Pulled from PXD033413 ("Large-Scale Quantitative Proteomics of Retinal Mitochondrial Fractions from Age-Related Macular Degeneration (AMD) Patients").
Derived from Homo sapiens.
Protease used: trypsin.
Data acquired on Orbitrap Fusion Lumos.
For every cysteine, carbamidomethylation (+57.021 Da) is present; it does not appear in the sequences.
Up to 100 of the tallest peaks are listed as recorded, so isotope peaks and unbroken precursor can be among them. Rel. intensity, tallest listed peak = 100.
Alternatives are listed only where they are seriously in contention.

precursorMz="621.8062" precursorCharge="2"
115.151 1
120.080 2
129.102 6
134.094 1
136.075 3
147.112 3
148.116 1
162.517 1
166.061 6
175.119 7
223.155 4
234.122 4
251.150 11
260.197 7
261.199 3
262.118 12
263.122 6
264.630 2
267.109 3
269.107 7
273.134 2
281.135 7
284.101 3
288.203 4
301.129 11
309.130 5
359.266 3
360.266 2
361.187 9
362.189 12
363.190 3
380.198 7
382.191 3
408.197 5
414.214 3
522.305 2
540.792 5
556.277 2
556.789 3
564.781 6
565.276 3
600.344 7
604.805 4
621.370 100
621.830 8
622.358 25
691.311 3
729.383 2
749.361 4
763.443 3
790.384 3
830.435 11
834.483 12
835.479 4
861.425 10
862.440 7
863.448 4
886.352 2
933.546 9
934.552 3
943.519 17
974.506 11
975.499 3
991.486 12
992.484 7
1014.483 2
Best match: MHLAVVACGER
ID confidence: 99%
Close rivals: n/a
Molecular formula: C51H87N17O15S2
Theoretical neutral mass: 1241.6009 Da
Mass error: -2.5 ppm
Share of listed intensity explained: 12%
Bond coverage: 6 of 10
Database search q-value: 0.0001
From protein: Glucoside xylosyltransferase 1 (GXYLT1, Q4G148)
Location: 116-126
Species: Homo sapiens
Measured neutral mass: 1241.598 Da
Stretches of unproven order: M1-H2, V6-C8, G9-E10
Assigned peaks:
175.12: y(1)
361.19: y(3)
691.31: y(6)
790.38: y(7)
861.43: y(8)
974.51: y(9)
269.11: b(2)
382.19: b(3)
Likely co-fragmented peptide: GGGHVAQIYAIR (2+), giving y(2) 288.20, b(4) 309.13, b(5) 408.20, y(4) 522.31, y(6) 763.44, y(7) 834.48, y(8) 933.55